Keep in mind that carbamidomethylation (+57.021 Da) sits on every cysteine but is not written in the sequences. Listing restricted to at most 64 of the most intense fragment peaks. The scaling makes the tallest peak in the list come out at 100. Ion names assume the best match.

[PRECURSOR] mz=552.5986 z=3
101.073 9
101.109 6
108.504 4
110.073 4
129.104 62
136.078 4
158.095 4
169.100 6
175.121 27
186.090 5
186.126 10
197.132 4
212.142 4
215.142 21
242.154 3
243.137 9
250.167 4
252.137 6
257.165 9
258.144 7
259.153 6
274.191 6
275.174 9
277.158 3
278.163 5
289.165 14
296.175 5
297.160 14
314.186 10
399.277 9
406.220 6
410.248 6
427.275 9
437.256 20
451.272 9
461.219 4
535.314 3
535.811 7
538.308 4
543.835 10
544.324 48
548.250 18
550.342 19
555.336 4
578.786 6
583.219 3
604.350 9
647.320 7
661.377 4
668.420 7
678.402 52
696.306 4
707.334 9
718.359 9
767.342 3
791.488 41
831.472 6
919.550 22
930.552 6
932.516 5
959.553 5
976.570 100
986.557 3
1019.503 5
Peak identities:
y_1: 175.12
y_2: 289.17
y_4: 461.22
y_5: 548.25
y_6: 647.32
y_7: 718.36
y_10: 1019.50
y_11++: 578.79
y_13++: 707.33
b_2: 243.14
y_1-NH3: 158.10
a_2: 215.14
imm. H: 110.07
Best hit: IEPCHGMIAVSGDNR (99%)
Mods: only the fixed ones | Elemental formula: C67H110N22O23S2 | Calculated mass: 1654.7556 Da | Explained intensity: 18% | Protein match: Cell division protein FtsA (ftsA, A0AAW9K7F0) | Position in protein: 86-100 | Taxon: Carnobacterium maltaromaticum | Neutral mass: 1654.774 Da

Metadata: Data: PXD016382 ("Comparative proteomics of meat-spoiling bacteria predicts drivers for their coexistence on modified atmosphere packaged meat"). Sample details: material: bacterial cells; medium: meat simulation medium; time: exponential growth phase. Protein cleavage by trypsin. Mass spectrometer Q Exactive HF-X, fragmentation HCD.